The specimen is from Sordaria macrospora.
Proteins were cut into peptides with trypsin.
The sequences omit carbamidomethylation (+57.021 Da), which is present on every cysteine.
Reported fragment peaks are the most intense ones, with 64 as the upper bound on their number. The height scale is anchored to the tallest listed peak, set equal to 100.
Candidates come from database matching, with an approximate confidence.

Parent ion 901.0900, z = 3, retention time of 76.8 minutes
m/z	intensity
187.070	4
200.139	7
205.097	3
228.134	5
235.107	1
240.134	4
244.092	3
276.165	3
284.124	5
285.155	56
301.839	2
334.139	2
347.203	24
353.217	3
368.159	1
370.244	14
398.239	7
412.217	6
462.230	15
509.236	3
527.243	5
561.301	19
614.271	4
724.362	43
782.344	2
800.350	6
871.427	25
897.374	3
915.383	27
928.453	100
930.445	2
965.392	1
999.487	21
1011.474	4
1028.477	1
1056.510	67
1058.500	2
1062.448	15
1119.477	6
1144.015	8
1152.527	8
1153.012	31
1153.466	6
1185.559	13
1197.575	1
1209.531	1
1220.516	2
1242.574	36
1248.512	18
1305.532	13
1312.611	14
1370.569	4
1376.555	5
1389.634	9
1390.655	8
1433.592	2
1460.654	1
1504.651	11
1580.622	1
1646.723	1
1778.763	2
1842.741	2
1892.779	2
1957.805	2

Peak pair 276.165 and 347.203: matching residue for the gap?
It works out to 71.038, which fits alanine (A) (residue mass 71.037).

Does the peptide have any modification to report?
None.

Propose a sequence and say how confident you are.
GLNLPGEKDSWDFGEGAGFYVDATR
Match probability: 0.99
Alternative assignments: none

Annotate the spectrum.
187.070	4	int GE
200.139	7	int LN-28
205.097	3	int FG
228.134	5	int LN
235.107	1	?
240.134	4	?
244.092	3	int GEG
276.165	3	y2
284.124	5	int PGE
285.155	56	b3
301.839	2	?
334.139	2	int FGE
347.203	24	y3
353.217	3	?
368.159	1	int GFY
370.244	14	a4
398.239	7	b4
412.217	6	int PGEK
462.230	15	y4
509.236	3	?
527.243	5	int PGEKD
561.301	19	y5
614.271	4	?
724.362	43	y6
782.344	2	?
800.350	6	?
871.427	25	y7
897.374	3	?
915.383	27	?
928.453	100	y8
930.445	2	?
965.392	1	?
999.487	21	y9
1011.474	4	?
1028.477	1	?
1056.510	67	y10
1058.500	2	?
1062.448	15	?
1119.477	6	?
1144.015	8	y21-17^2+
1152.527	8	y21^2+
1153.012	31	?
1153.466	6	?
1185.559	13	y11
1197.575	1	b11
1209.531	1	?
1220.516	2	?
1242.574	36	y12
1248.512	18	?
1305.532	13	?
1312.611	14	b12
1370.569	4	?
1376.555	5	?
1389.634	9	y13
1390.655	8	?
1433.592	2	?
1460.654	1	?
1504.651	11	y14
1580.622	1	?
1646.723	1	?
1778.763	2	?
1842.741	2	?
1892.779	2	y17
1957.805	2	?

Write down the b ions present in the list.
b3, b4, b11 and b12.

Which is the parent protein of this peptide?
S-formylglutathione hydrolase (SMACR_02251, A0A8S8ZJR2), residues 190 to 214.

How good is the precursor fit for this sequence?
Theoretical m/z 901.0891; mass error +0.9 ppm.

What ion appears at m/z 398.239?
The peak at m/z 398.239 is the ion b4, which here means the first 4 residues (GLNL), charge 1+.